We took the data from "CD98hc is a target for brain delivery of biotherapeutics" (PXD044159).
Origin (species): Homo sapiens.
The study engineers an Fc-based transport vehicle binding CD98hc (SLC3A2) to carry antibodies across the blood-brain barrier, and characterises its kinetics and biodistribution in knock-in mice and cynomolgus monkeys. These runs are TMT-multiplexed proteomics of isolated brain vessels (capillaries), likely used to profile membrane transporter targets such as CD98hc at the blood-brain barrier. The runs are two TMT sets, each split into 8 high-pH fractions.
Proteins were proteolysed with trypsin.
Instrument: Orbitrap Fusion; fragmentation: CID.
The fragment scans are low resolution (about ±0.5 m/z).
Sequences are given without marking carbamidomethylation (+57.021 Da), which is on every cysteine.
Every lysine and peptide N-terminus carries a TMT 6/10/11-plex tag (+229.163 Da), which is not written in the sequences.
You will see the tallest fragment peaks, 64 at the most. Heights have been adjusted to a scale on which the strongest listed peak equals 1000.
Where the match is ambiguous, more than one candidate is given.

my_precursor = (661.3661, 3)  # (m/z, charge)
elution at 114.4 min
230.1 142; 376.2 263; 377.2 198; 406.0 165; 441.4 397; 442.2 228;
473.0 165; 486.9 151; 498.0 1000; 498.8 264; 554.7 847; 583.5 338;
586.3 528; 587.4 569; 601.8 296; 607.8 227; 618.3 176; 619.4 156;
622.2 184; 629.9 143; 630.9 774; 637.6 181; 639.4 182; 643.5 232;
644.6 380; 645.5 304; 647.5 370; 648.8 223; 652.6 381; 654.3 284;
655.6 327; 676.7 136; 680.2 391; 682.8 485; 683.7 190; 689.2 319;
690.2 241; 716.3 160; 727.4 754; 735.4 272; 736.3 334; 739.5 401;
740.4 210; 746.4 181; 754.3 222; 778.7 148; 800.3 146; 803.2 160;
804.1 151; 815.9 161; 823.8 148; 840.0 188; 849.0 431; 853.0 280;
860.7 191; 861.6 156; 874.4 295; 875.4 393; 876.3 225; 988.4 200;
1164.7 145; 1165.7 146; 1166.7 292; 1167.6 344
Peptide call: LMHQ(deam)AALLGQALQDSR [0.60] or LMHQAALLGQ(deam)ALQDSR [0.15] or LMHQAALLGQALQDSR selected as M+1 [0.10]
Source protein: Thioredoxin reductase 1, cytoplasmic (TXNRD1, Q16881)
Residues: 219-234
Organism: Homo sapiens
Assigned peaks for the first candidate:
b8^2 554.7
b9^2 583.5
y11^2 586.3
y5 618.3
y12^2 622.2
b10^2 647.5
prec-H2O^3 655.6
b11^2 682.8
y6 689.2
b12^2 739.5
y8 874.4
b9 1165.7